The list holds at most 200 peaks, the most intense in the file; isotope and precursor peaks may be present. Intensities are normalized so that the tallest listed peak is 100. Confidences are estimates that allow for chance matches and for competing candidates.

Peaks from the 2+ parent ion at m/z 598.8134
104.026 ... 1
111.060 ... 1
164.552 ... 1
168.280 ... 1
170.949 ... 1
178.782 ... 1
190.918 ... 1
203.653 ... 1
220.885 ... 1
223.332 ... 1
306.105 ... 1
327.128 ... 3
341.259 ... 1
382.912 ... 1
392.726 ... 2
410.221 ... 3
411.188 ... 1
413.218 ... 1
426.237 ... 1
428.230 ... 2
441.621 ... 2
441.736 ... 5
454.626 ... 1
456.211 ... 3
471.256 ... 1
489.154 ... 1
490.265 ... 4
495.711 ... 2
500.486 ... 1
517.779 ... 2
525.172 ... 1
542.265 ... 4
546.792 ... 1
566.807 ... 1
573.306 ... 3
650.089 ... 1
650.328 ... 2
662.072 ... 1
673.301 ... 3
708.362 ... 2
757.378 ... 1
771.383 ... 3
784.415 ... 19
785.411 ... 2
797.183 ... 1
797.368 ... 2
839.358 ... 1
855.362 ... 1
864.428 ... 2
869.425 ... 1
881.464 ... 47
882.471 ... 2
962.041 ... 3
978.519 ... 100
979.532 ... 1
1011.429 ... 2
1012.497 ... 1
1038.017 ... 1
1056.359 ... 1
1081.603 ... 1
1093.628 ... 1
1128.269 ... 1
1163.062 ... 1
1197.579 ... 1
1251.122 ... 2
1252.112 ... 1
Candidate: AFPPPNFPGPR
Conf.: very strong
Could also be: none found
Mods: none | Chemical formula: C58H81N15O13 | Monoisotopic mass: 1195.6138 Da | Matched intensity: 67% | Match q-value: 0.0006 | Protein: Protegrin 4 (NPG4, A0A287AFU9) | Position in protein: 147-157 | Species: Sus scrofa | Observed mass: 1195.612 Da | Peptide ends: one end was not made by the enzyme | Order not shown by the fragments: A1-F2, P5-F7, P8-R11
Identified fragments:
413.218 → b4
650.328 → internal PPPNFP
771.383 → b7
784.415 → y7
864.428 → y8-NH3
881.464 → y8
882.471 → y8 iso1
978.519 → y9

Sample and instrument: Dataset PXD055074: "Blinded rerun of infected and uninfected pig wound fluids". Sample origin: Sus scrofa domesticus. Sample conditions: material: wound fluid from dressing; time: 24 hours post infection (day 1); extract: endogenous peptides (30 kDa filtrate). The digest was prepared with trypsin. The mass spectrometer used for acquisition was timsTOF HT.